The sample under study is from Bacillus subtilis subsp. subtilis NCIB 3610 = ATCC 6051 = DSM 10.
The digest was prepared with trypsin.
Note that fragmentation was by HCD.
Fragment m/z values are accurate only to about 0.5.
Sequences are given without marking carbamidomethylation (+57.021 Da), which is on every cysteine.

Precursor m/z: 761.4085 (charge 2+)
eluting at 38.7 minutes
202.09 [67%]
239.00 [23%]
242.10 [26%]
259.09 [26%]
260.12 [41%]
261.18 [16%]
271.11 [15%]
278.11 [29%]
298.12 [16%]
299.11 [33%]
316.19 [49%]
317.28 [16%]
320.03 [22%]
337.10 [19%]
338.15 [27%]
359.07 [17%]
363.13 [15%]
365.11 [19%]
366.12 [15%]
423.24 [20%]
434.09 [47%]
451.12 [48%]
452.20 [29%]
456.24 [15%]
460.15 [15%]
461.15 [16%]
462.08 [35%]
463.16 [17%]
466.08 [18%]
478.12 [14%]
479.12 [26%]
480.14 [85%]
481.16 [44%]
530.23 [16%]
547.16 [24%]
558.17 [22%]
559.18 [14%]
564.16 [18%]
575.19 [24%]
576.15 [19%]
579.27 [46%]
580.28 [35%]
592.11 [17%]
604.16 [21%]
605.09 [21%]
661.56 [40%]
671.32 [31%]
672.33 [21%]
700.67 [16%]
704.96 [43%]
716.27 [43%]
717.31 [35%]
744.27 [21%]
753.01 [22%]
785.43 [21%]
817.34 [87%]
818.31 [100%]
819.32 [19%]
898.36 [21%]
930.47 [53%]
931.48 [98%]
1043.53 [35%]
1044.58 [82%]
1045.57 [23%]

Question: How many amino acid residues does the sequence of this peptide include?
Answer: It contains 14 residues.

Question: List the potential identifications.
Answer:
  NSGGYLITHVGYLK, probability 99%

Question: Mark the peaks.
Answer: y2 260.12; y3 423.24; y4 480.14; y5 579.27; y6 716.27; y7 817.34; y8 930.47; y9 1043.53; b2 202.09; b3 259.09; b4 316.19; b5 479.12; b6 592.11; b4-H2O 298.12; b4-NH3 299.11; b5-H2O 461.15; b6-NH3 575.19; a6 564.16; y2-H2O or b3-NH3 242.10; b5-NH3 or y4-H2O 462.08

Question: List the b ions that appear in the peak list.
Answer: b2, b3, b4, b5 and b6.

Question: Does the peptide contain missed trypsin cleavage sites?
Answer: No, none.

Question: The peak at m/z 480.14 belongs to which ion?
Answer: It is y4 at m/z 480.14: the last 4 residues (GYLK), charge 1+.